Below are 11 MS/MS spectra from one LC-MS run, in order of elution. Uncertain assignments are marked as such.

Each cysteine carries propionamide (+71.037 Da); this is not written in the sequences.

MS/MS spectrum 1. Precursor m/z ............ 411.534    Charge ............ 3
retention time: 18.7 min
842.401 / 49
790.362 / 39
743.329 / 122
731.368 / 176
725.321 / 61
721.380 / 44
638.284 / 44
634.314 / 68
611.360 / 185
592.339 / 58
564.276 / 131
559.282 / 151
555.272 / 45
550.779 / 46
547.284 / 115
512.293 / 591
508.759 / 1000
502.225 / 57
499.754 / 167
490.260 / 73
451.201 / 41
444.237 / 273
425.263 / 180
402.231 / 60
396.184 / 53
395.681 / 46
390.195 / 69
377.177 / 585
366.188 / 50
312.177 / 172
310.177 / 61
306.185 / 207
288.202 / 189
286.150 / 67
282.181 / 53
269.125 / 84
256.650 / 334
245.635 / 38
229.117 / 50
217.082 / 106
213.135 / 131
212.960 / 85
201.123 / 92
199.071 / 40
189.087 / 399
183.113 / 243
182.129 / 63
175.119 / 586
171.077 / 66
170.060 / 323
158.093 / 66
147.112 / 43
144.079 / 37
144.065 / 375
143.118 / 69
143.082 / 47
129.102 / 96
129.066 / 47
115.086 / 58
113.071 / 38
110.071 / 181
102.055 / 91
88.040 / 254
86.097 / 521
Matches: unidentified
Measured neutral mass: 1231.580 Da

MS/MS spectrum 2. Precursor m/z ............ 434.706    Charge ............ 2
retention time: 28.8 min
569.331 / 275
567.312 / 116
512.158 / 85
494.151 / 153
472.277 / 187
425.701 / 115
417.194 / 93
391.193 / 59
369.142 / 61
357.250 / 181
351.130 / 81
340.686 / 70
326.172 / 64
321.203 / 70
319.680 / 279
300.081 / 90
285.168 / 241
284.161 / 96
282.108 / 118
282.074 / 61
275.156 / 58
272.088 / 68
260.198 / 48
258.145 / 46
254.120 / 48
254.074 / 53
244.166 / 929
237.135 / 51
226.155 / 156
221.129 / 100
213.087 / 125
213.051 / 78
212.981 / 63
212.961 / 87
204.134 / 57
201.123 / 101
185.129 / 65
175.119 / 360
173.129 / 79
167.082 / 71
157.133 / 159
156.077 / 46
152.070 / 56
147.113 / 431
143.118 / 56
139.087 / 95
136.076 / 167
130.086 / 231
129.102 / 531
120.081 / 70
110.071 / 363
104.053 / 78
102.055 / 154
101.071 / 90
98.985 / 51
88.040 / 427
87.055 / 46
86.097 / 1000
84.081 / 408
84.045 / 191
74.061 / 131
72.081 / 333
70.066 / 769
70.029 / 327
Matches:
* D[-18.0106]DSPDLPK: 35%
* DD[-18.0106]SPDLPK: 35%
* DDS[-18.0106]PDLPK: 15%
Taxon: Bos taurus
Measured neutral mass: 867.397 Da
Fragment assignments for the first candidate:
| m/z | ion |
|---|---|
| 70.029 | a1 |
| 70.066 | imm(P) |
| 84.081 | imm(K-NH3) |
| 86.097 | imm(L/I) |
| 88.040 | imm(D) |
| 129.102 | y1-H2O |
| 130.086 | y1-NH3 |
| 147.113 | y1 |
| 213.051 | b2 |
| 213.087 | int. PD |
| 226.155 | y2-H2O |
| 244.166 | y2 |
| 272.088 | a3 |
| 282.074 | b3-H2O |
| 285.168 | y5 2+ |
| 300.081 | b3 |
| 319.680 | y6-H2O 2+ |
| 326.172 | int. PDL |
| 357.250 | y3 |
| 425.701 | p-H2O 2+ |
| 472.277 | y4 |
| 494.151 | b5-H2O |
| 512.158 | b5 |
| 569.331 | y5 |

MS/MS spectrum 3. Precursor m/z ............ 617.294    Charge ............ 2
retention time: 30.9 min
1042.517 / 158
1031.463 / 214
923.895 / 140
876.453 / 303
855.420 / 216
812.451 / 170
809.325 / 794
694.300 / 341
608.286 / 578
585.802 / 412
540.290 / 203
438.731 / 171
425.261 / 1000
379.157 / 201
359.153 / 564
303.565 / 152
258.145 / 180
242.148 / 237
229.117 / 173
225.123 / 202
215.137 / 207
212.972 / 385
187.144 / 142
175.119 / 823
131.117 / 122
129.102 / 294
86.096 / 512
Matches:
* LQDVTDDHIR + a sodium ion in place of a proton (+21.982 Da) (site open): 90%
Taxon: Bos taurus
Measured neutral mass: 1232.573 Da
Fragment assignments:
| m/z | ion |
|---|---|
| 86.096 | imm(L/I) |
| 175.119 | y1 |
| 225.123 | b2-NH3 |
| 242.148 | b2 |
| 379.157 | b3 |
| 425.261 | y3 |
| 540.290 | y4 |
| 608.286 | p-H2O 2+ |
| 694.300 | b6 |
| 809.325 | b7 |
| 855.420 | y7 |

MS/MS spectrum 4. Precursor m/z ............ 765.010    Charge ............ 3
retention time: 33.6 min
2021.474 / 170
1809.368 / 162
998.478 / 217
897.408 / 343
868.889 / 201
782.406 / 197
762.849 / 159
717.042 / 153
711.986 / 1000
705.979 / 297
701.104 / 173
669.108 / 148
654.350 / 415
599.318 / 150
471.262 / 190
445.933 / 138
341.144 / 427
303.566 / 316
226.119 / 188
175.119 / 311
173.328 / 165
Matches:
* ASPGADGPDGSASSHSEGAPPGLDR with an M+1 precursor: 90%
Elemental formula: C92H142N30O39
Monoisotopic mass: 2291.0050 Da
Explained intensity: 45%
Taxon: Bos taurus
Measured neutral mass: 2292.008 Da (M+1 peak)
Fragment assignments:
| m/z | ion |
|---|---|
| 175.119 | y1 |
| 226.119 | int. PGA |
| 341.144 | int. PGAD |
| 654.350 | y6 |
| 762.849 | y16 2+ |
| 782.406 | y8 |
| 868.889 | y18 2+ |
| 897.408 | y19 2+ |
| 998.478 | y10 |

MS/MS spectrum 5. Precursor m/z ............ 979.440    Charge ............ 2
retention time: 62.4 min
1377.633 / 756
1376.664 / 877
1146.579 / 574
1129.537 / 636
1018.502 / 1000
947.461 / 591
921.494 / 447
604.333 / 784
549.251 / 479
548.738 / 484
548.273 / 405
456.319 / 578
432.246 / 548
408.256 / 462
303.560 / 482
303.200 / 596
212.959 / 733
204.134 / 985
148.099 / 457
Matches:
* MTDSFTEQADQ[+0.9840]VTAEVGK: 85%
Elemental formula: C81H128N20O34S
Monoisotopic mass: 1956.8623 Da
Explained intensity: 56%
Taxon: Bos taurus
Measured neutral mass: 1956.865 Da
Fragment assignments:
| m/z | ion |
|---|---|
| 204.134 | y2 |
| 303.200 | y3 |
| 432.246 | y4 |
| 604.333 | y6 |
| 947.461 | y9 |
| 1018.502 | y10 |
| 1129.537 | y11-NH3 |
| 1146.579 | y11 |
| 1376.664 | y13 |

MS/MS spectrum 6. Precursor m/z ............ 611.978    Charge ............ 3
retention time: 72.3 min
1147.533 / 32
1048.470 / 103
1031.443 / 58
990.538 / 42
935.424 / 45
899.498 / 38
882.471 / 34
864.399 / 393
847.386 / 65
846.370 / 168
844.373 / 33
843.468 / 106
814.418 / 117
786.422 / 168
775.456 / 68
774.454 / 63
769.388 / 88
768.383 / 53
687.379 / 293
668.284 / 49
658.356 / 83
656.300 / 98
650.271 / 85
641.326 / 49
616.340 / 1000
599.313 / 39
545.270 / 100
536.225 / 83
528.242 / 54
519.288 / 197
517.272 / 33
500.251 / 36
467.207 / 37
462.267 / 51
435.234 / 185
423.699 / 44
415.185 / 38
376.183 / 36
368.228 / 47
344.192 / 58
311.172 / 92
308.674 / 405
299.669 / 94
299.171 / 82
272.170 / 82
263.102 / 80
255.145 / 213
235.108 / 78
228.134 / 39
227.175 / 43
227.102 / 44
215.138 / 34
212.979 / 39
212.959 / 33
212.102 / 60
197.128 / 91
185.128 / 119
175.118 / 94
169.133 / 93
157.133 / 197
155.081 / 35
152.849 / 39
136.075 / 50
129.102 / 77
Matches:
* AINPEN[+0.9840]GFFGVAPGTSVR: 95%
Elemental formula: C82H124N22O26
Monoisotopic mass: 1832.9057 Da
Explained intensity: 49%
Taxon: Bos taurus
Measured neutral mass: 1832.912 Da
Fragment assignments:
| m/z | ion |
|---|---|
| 155.081 | int. PG |
| 157.133 | a2 |
| 175.118 | y1 |
| 185.128 | b2 |
| 212.102 | int. NP |
| 227.102 | int. PE |
| 228.134 | int. IN |
| 299.171 | b3 |
| 299.669 | y6-H2O 2+ |
| 308.674 | y6 2+ |
| 344.192 | y7 2+ |
| 462.267 | y4 |
| 519.288 | y5 |
| 599.313 | y6-NH3 |
| 616.340 | y6 |
| 687.379 | y7 |
| 768.383 | y15 2+ |
| 843.468 | y9 |
| 990.538 | y10 |
| 1031.443 | b10-NH3 |
| 1048.470 | b10 |
| 1147.533 | b11 |

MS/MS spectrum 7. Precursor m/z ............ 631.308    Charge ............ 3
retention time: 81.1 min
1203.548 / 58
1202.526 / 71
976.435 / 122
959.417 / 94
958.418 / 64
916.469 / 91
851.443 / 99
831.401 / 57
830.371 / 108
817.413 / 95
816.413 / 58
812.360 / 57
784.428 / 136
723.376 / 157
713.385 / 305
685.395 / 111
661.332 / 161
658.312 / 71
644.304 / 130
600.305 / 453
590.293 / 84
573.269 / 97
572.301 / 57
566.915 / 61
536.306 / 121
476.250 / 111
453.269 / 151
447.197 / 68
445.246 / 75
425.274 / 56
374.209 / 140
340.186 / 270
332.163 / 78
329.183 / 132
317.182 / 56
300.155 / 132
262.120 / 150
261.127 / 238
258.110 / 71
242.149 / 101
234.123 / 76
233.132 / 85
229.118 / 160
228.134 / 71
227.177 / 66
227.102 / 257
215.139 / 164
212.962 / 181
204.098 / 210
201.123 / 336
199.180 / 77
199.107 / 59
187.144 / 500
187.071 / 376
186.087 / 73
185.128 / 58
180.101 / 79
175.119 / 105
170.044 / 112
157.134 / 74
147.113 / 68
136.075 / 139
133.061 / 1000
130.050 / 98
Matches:
* TLNFNAEGEPELLM[+15.9949]LAN: 99%
Elemental formula: C82H130N20O29S
Monoisotopic mass: 1890.9033 Da
Explained intensity: 71%
Taxon: Bos taurus
Measured neutral mass: 1890.902 Da
Fragment assignments:
| m/z | ion |
|---|---|
| 133.061 | y1 |
| 157.134 | int. LA-CO |
| 185.128 | int. LA |
| 186.087 | y2-H2O |
| 187.071 | y2-NH3 |
| 187.144 | a2 |
| 199.107 | int. EP-CO |
| 199.180 | int. LL-CO |
| 204.098 | y2 |
| 215.139 | b2 |
| 227.102 | int. EP |
| 227.177 | int. LL |
| 228.134 | int. LN |
| 233.132 | int. LM[+15.9949]-CO |
| 234.123 | int. NF-CO |
| 258.110 | int. AEG |
| 261.127 | int. LM[+15.9949] |
| 262.120 | int. NF |
| 300.155 | y3-NH3 |
| 317.182 | y3 |
| 329.183 | b3 |
| 332.163 | int. M[+15.9949]LA |
| 340.186 | int. PEL |
| 374.209 | int. LLM[+15.9949] |
| 445.246 | int. LM[+15.9949]LA |
| 447.197 | int. NFNA |
| 453.269 | int. PELL |
| 476.250 | b4 |
| 573.269 | b5-NH3 |
| 590.293 | b5 |
| 600.305 | int. PELLM[+15.9949] |
| 644.304 | b6-NH3 |
| 661.332 | b6 |
| 713.385 | int. PELLM[+15.9949]L |
| 830.371 | b8-NH3 |
| 958.418 | b9-H2O |
| 959.417 | b9-NH3 |
| 976.435 | b9 |
| 1202.526 | b11 |

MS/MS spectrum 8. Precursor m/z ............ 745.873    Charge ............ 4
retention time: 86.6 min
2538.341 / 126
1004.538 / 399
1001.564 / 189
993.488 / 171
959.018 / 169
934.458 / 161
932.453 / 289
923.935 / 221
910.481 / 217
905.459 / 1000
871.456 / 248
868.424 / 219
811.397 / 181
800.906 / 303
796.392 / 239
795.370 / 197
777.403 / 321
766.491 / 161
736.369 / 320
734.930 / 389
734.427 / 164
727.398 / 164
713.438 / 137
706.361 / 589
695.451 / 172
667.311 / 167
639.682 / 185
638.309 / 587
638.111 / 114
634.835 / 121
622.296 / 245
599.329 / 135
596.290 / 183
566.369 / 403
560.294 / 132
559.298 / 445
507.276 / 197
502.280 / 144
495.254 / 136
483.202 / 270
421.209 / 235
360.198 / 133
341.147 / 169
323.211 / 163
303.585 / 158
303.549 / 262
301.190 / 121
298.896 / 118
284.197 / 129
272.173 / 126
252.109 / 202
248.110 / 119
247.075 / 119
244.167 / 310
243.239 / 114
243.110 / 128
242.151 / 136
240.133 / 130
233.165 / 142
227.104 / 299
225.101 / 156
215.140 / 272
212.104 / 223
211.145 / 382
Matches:
* NHGVVMPDANKEN[+0.9840]TLNQLVGAAFGAAGQR: 45%
* NHGVVMPDAN[+0.9840]KENTLNQLVGAAFGAAGQR: 30%
* NHGVVMPDANKENTLN[+0.9840]QLVGAAFGAAGQR: 5%
Taxon: Bos taurus
Measured neutral mass: 2979.463 Da
Fragment assignments for the first candidate:
| m/z | ion |
|---|---|
| 252.109 | b2 |
| 360.198 | y3 |
| 502.280 | y5 |
| 507.276 | b5 |
| 559.298 | y6 |
| 638.309 | b6 |
| 706.361 | y7 |
| 777.403 | y8 |
| 811.397 | b15 2+ |
| 868.424 | b16 2+ |
| 905.459 | y10 |
| 910.481 | y27 3+ |
| 923.935 | b17-NH3 2+ |
| 932.453 | b17 2+ |
| 1004.538 | y11 |

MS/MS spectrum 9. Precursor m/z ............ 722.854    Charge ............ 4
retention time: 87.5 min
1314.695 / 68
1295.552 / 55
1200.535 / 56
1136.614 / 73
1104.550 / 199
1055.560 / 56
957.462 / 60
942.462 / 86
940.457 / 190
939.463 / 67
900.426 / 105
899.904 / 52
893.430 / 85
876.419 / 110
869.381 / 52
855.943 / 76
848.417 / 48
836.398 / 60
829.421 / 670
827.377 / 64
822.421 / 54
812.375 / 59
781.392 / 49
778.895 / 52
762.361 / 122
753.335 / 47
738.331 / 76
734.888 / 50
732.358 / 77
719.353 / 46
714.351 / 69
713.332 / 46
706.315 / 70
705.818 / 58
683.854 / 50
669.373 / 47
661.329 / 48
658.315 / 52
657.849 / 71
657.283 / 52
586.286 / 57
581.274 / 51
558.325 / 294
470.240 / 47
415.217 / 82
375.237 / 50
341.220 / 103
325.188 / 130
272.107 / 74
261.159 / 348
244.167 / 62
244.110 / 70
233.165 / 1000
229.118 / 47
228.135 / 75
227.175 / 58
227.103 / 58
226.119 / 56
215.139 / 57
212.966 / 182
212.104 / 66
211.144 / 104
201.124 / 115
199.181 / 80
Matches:
* FILDGWHEMDSKNPLFQPCPSLNK with an M+1 precursor: 90%
Elemental formula: C131H195N33O37S2
Monoisotopic mass: 2886.3833 Da
Explained intensity: 66%
Measured neutral mass: 2887.387 Da (M+1 peak)
Fragment assignments:
| m/z | ion |
|---|---|
| 199.181 | int. IL-CO |
| 201.124 | int. SL |
| 211.144 | int. PL |
| 212.104 | int. NP |
| 226.119 | int. QP |
| 227.175 | int. IL |
| 228.135 | int. LN |
| 229.118 | int. LD |
| 233.165 | a2 |
| 244.110 | int. GW |
| 261.159 | b2 |
| 272.107 | int. PC |
| 325.188 | int. NPL |
| 415.217 | y7 2+ |
| 470.240 | y8-H2O 2+ |
| 558.325 | y5 |
| 657.283 | b11-H2O 2+ |
| 657.849 | y11 2+ |
| 714.351 | b6-H2O |
| 719.353 | b18 3+ |
| 732.358 | b6 |
| 822.421 | y14 2+ |
| 827.377 | b14-NH3 2+ |
| 829.421 | y7 |
| 876.419 | b22 3+ |
| 939.463 | y8-H2O |
| 940.457 | y8-NH3 |
| 957.462 | b16-NH3 2+ |
| 1104.550 | y9 |
| 1314.695 | y11 |

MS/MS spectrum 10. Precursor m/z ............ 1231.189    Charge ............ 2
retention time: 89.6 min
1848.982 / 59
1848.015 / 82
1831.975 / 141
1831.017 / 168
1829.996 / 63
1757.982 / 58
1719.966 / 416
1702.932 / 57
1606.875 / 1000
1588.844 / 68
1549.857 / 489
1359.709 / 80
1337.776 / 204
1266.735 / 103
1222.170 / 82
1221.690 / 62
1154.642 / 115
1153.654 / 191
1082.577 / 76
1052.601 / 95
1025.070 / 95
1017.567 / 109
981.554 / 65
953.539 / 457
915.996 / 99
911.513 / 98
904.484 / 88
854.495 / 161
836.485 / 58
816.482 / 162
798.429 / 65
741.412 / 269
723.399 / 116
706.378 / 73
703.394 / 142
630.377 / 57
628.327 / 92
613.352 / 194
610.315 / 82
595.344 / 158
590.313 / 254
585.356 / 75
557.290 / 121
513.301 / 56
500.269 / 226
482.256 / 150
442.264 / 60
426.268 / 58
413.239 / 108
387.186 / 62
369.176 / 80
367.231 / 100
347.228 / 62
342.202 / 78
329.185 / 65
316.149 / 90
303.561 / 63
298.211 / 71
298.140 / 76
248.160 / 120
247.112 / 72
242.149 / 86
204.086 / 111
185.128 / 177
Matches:
* ALLDSLQLGPDALTVHLINEVTK with an M+1 precursor: 99%
Elemental formula: C110H186N28O35
Monoisotopic mass: 2459.3635 Da
Explained intensity: 74%
Taxon: Bos taurus
Measured neutral mass: 2460.363 Da (M+1 peak)
Fragment assignments:
| m/z | ion |
|---|---|
| 185.128 | b2 |
| 242.149 | int. LQ |
| 248.160 | y2 |
| 298.140 | int. LDS-H2O |
| 298.211 | b3 |
| 316.149 | int. LDS |
| 342.202 | int. LLD |
| 347.228 | y3 |
| 413.239 | b4 |
| 442.264 | int. SLQL |
| 482.256 | b5-H2O |
| 500.269 | b5 |
| 585.356 | a6 |
| 590.313 | y5 |
| 595.344 | b6-H2O |
| 613.352 | b6 |
| 703.394 | y6 |
| 723.399 | b7-H2O |
| 741.412 | b7 |
| 816.482 | y7 |
| 836.485 | b8-H2O |
| 854.495 | b8 |
| 911.513 | b9 |
| 915.996 | y17-NH3 2+ |
| 953.539 | y8 |
| 1052.601 | y9 |
| 1153.654 | y10 |
| 1221.690 | p-H2O 2+ |
| 1222.170 | p-NH3 2+ |
| 1266.735 | y11 |
| 1337.776 | y12 |
| 1549.857 | y14 |
| 1606.875 | y15 |
| 1702.932 | y16-NH3 |
| 1719.966 | y16 |
| 1757.982 | b17 |
| 1829.996 | y17-H2O |
| 1848.015 | y17 |

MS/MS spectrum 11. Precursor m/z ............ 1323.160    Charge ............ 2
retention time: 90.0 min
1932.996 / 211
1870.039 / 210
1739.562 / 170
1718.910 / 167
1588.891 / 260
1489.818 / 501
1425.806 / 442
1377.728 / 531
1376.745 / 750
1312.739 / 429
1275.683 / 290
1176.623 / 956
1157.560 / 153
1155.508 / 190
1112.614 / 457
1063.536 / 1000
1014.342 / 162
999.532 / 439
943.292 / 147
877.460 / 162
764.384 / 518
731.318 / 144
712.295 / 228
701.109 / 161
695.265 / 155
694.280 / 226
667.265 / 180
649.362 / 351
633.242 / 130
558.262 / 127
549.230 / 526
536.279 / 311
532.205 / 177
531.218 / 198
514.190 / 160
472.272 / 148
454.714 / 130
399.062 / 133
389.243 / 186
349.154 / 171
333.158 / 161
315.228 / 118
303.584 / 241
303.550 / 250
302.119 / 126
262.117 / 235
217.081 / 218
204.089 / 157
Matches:
* SEFNAYSQEVITVLGEIDLM[+15.9949]LEK with an M+1 precursor: 99%
Elemental formula: C117H186N26O41S
Monoisotopic mass: 2643.2990 Da
Explained intensity: 66%
Taxon: Bos taurus
Measured neutral mass: 2644.305 Da (M+1 peak)
Fragment assignments:
| m/z | ion |
|---|---|
| 217.081 | b2 |
| 262.117 | int. FN |
| 333.158 | int. FNA |
| 349.154 | int. NAY |
| 389.243 | y3 |
| 531.218 | b5-H2O |
| 532.205 | b5-NH3 |
| 536.279 | y4 |
| 549.230 | b5 |
| 649.362 | y5 |
| 694.280 | b6-H2O |
| 695.265 | b6-NH3 |
| 712.295 | b6 |
| 764.384 | y6 |
| 877.460 | y7 |
| 999.532 | y9-CH4SO |
| 1063.536 | y9 |
| 1155.508 | b10 |
| 1176.623 | y10 |
| 1275.683 | y11 |
| 1312.739 | y12-CH4SO |
| 1376.745 | y12 |
| 1489.818 | y13 |
| 1588.891 | y14 |
| 1932.996 | y17 |

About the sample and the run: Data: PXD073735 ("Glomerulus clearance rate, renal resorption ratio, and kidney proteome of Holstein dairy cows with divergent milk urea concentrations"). This sample is of Bos taurus origin. Sample details: strain: German Holstein; material: kidney cortex and medulla; medium: total mixed ration, 15% crude protein. Proteolysis: trypsin. The experiment used Q Exactive HF as its mass spectrometer.